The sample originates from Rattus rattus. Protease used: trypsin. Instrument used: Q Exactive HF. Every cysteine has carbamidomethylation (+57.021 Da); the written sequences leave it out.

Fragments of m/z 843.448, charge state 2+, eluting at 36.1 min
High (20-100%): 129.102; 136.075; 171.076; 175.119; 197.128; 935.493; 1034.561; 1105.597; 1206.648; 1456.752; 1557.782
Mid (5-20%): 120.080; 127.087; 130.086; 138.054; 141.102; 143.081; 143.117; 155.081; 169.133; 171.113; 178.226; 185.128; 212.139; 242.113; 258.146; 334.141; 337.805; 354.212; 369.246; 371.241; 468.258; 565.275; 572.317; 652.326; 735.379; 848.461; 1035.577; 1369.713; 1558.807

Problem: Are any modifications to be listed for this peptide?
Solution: None.

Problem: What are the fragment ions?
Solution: 175.12 y1 | 371.24 y3 | 572.32 y5 | 735.38 y6 | 848.46 y7 | 935.49 y8 | 1034.56 y9 | 1105.60 y10 | 1206.65 y11 | 1369.71 y12 | 1456.75 y13 | 1557.78 y14 | 652.33 b6 | 354.21 y3-NH3 | 212.14 b2-H2O | 143.12 internal AV-CO | 169.13 internal PV-CO | 171.11 internal AV | 197.13 internal PV | 258.15 internal AVS | 136.08 imm(Y)

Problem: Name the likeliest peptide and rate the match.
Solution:
1) KTSYTAVSLYSNPVR (0.99)

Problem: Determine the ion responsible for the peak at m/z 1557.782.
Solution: The annotation at m/z 1557.782 is y14, which stands for the last 14 residues (TSYTAVSLYSNPVR), charge 1+.